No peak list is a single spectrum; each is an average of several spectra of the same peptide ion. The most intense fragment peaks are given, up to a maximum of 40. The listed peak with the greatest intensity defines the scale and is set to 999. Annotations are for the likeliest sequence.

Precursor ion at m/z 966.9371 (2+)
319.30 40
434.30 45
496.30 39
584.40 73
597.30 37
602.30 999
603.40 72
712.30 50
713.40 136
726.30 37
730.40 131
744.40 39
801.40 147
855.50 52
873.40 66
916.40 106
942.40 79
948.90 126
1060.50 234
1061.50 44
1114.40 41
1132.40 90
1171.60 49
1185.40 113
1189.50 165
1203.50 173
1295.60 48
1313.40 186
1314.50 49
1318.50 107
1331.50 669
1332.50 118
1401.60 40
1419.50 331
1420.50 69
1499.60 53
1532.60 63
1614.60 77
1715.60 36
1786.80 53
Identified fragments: 319.30: y3; 434.30: y4; 496.30: b5-H2O; 584.40: y6-H2O; 597.30: b6-H2O; 602.30: y6; 603.40: y6 isotope; 712.30: y7-H2O; 713.40: y7-NH3; 726.30: b7-H2O; 730.40: y7; 744.40: b7; 801.40: y8; 855.50: b8-H2O; 873.40: b8; 916.40: y9; 942.40: b9-H2O; 1060.50: y11; 1061.50: y11 isotope; 1114.40: b11-H2O; 1132.40: b11; 1171.60: y12-H2O; 1185.40: b12-H2O; 1189.50: y12; 1203.50: b12; 1313.40: b13-H2O; 1318.50: y13; 1331.50: b13; 1332.50: b13 isotope; 1401.60: y14-H2O; 1419.50: y14; 1420.50: y14 isotope; 1499.60: b15; 1532.60: y15; 1614.60: b16; 1715.60: b17
Suggested sequence: EEAAITEESGDAQPADTAK
Confidence: secure
Modifications: none
Chemical formula: C78H125N21O36
Calculated mass: 1931.8596 Da
Explained intensity: 95%
From protein: Nascent polypeptide-associated complex subunit alpha (egd2, P87147)
Taxon: Schizosaccharomyces pombe

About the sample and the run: organism=Schizosaccharomyces pombe. For these spectra the fragmentation method was CID. Fragment masses are of low resolution, good to about 0.5 m/z.